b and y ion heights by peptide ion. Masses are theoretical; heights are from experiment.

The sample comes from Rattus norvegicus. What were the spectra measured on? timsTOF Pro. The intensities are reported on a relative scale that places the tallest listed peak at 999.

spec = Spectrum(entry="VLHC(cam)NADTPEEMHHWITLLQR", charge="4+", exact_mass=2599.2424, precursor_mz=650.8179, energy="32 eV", ms2={350.219: (717, "b3"), 405.682: (632, "b7 2+"), 529.346: (299, "y4"), 533.811: (658, "y8 2+"), 602.341: (640, "y9 2+"), 624.292: (580, "b5"), 630.393: (760, "y5"), 695.329: (179, "b6"), 732.382: (802, "y11 2+"), 743.477: (444, "y6"), 796.904: (692, "y12 2+"), 810.356: (999, "b7"), 845.430: (802, "y13 2+"), 895.954: (307, "y14 2+"), 911.404: (290, "b8")})

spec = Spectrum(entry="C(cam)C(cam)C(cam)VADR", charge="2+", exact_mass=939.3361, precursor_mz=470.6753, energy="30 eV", ms2={321.069: (394, "b2"), 361.183: (717, "y3"), 460.251: (333, "y4"), 481.099: (318, "b3"), 620.282: (999, "y5"), 780.313: (676, "y6")})

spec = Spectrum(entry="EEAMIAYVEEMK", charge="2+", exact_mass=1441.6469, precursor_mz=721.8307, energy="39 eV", ms2={259.092: (752, "b2"), 278.153: (577, "y2"), 330.130: (999, "b3"), 407.196: (556, "y3"), 536.238: (505, "y4"), 635.307: (649, "y5"), 798.370: (886, "y6"), 869.407: (360, "y7"), 982.491: (299, "y8"), 1113.532: (330, "y9"), 1184.569: (237, "y10")})

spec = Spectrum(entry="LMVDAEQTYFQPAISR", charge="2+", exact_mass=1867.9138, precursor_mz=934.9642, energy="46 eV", ms2={245.132: (222, "b2"), 262.151: (279, "y2"), 375.235: (202, "y3"), 446.272: (225, "y4"), 543.325: (999, "y5"), 671.383: (242, "y6"), 818.452: (212, "y7"), 888.413: (219, "b8"), 981.515: (286, "y8"), 1051.476: (71, "b9"), 1198.545: (141, "b10"), 1326.604: (34, "b11"), 1607.777: (219, "b14")})

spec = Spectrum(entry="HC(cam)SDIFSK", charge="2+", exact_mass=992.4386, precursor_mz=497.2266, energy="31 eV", ms2={234.145: (999, "y2"), 298.097: (886, "b2"), 381.213: (721, "y3"), 385.129: (906, "b3"), 500.156: (968, "b4"), 613.240: (958, "b5"), 696.356: (628, "y6"), 760.308: (556, "b6"), 847.340: (679, "b7"), 856.387: (773, "y7")})

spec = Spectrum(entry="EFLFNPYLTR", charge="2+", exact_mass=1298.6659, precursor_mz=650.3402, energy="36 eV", ms2={277.118: (251, "b2"), 389.251: (312, "y3"), 390.202: (123, "b3"), 552.314: (352, "y4"), 649.367: (675, "y5"), 763.410: (999, "y6"), 910.478: (731, "y7"), 1023.562: (262, "y8")})

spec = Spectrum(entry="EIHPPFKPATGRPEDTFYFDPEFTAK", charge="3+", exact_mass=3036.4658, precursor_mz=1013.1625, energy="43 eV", ms2={380.193: (537, "b3"), 477.246: (999, "b4"), 692.361: (177, "y6"), 807.388: (306, "y7"), 836.926: (380, "b15 2+"), 1117.520: (217, "y9"), 1173.563: (353, "b20 2+"), 1281.121: (177, "y22 2+"), 1329.647: (360, "y23 2+"), 1365.636: (211, "y11")})

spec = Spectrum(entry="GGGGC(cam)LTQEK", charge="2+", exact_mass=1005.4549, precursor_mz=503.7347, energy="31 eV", ms2={229.093: (284, "b4"), 276.155: (271, "y2"), 389.124: (337, "b5"), 404.214: (234, "y3"), 502.208: (206, "b6"), 505.262: (999, "y4"), 603.256: (90, "b7"), 618.346: (489, "y5"), 778.376: (465, "y6"), 835.398: (177, "y7"), 860.357: (210, "b9"), 892.419: (452, "y8")})